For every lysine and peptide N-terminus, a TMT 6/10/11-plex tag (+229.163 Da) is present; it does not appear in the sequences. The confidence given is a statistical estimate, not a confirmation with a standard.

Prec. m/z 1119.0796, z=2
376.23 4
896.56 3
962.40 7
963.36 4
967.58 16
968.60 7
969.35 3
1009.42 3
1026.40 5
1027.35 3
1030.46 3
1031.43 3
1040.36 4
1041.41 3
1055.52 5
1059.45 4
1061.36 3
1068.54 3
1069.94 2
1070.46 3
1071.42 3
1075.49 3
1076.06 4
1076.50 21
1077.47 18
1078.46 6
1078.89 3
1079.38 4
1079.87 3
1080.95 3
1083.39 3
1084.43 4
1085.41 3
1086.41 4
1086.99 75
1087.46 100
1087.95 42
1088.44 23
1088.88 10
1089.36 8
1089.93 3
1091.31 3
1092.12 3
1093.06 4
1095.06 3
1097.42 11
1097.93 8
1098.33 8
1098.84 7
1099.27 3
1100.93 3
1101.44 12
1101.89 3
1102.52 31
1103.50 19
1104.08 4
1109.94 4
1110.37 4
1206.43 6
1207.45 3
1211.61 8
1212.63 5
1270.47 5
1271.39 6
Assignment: YLM[Oxidation]EEDEDAYKK (good, 90%)
Modified residues: oxidation on M3 | Formula: C91[13C]12H160N17[15N]3O32S | Mass error: -4.3 ppm | Cleavages seen: 4 of 11 | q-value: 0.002 | Organism: Homo sapiens | Observed mass: 2236.145 Da | Stretches of unproven order: Y1-D6, E7-D8, Y10-K11
Fragment annotation: y1 (376.23) | y3 (896.56) | y4 (967.58) | y4 M+1 (968.60) | b6 (1026.40) | b6 M+1 (1027.35) | y6 (1211.61) | y6 M+1 (1212.63) | b8 (1270.47)

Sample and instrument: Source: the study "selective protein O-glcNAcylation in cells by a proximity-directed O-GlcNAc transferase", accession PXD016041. The sample comes from Homo sapiens. The peptides result from digestion with trypsin. Data were collected with CID fragmentation on LTQ Orbitrap. Fragment masses are of low resolution, good to about 0.5 m/z.